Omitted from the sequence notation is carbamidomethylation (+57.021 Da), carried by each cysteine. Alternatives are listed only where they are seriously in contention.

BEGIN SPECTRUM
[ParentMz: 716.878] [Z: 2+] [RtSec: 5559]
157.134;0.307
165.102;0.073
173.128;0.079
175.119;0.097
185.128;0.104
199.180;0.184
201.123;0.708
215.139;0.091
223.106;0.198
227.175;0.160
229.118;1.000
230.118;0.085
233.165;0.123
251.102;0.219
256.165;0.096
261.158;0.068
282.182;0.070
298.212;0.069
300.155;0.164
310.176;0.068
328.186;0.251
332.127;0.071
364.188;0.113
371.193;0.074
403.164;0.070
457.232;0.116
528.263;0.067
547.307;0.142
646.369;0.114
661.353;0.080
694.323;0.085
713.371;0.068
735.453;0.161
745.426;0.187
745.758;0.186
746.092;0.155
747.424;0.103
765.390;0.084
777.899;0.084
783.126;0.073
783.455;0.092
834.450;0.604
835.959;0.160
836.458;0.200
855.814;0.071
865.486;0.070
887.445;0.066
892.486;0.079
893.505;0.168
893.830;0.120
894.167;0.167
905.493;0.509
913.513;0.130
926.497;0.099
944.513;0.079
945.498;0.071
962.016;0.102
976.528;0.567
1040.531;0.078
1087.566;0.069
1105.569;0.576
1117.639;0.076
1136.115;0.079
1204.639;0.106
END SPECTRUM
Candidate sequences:
- DLVEAASTVTEAVK, 99%
PTMs: none
Molecular formula: C61H105N15O24
Theoretical neutral mass: 1431.7457 Da
Intensity explained: 49%
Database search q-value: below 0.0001
Precursor neutral mass: 1431.741 Da
Order taken from the database: D1-L2, T10-K14
Peak assignments: b2 (229.12); a2 (201.12); y8 (834.45); y11 (1105.57); y10 (976.53); y9 (905.49); b3 (328.19); internal VEA (300.16); y5 (547.31); b4 (457.23); y6 (646.37); y12 (1204.64); y7 (747.42); internal VEAA (371.19); y11-H2O (1087.57); b3-H2O (310.18); b5 (528.26)

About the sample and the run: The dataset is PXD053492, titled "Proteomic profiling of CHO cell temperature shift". The sample analysed here came from Cricetulus griseus. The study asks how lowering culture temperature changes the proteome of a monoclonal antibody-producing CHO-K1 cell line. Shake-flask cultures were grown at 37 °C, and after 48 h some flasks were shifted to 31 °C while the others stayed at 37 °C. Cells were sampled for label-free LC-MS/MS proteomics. Sample details: strain: CHO-K1 (monoclonal antibody producing); material: cells; medium: SFM-II; treatment: 37 °C (no shift). Peptides were produced with trypsin as the protease. The instrument was Orbitrap Eclipse, and the fragmentation method was HCD.